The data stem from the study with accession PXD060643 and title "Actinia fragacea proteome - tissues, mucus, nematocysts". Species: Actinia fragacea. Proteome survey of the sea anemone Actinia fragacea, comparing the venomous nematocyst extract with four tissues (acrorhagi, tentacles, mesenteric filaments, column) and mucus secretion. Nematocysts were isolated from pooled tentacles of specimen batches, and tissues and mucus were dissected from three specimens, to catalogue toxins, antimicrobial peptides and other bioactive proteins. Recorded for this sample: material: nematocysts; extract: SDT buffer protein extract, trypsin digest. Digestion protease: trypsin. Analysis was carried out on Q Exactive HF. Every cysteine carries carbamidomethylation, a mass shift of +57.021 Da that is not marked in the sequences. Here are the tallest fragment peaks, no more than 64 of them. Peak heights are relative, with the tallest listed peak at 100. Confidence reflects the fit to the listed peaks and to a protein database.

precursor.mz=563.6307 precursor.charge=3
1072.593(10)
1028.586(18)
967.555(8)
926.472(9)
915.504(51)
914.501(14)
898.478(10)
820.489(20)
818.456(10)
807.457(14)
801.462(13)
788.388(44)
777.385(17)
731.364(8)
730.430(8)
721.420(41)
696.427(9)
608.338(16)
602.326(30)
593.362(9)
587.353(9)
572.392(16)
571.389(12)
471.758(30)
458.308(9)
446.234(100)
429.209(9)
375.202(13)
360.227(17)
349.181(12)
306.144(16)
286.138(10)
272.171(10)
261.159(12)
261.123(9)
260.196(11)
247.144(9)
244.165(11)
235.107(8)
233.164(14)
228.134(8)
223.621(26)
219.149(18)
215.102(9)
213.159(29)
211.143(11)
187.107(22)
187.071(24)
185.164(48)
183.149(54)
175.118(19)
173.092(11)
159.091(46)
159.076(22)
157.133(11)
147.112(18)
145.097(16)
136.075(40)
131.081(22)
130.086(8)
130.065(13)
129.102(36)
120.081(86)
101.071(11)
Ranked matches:
1. IVFINWQGEGVPSSR, 0.99
Elemental formula: C77H117N21O22
Calculated monoisotopic mass: 1687.8682 Da
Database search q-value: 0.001
Source protein: Drebrin-like protein B (LOC116297894, A0A6P8I2N6)
Position in protein: 79-93
Order not fixed by the main ion series: I1-V2, I4-N5, W6-Q7, G10-V11
Fragment ions: 101.071: Q immonium | 120.081: F immonium | 159.091: W immonium | 175.118: y1 | 185.164: a2 | 213.159: b2 | 223.621: y4²⁺ | 286.138: internal EGV | 349.181: y3 | 360.227: b3 | 375.202: internal FIN | 429.209: y4-NH3 | 446.234: y4 | 587.353: b5 | 602.326: y6 | 731.364: y7 | 788.388: y8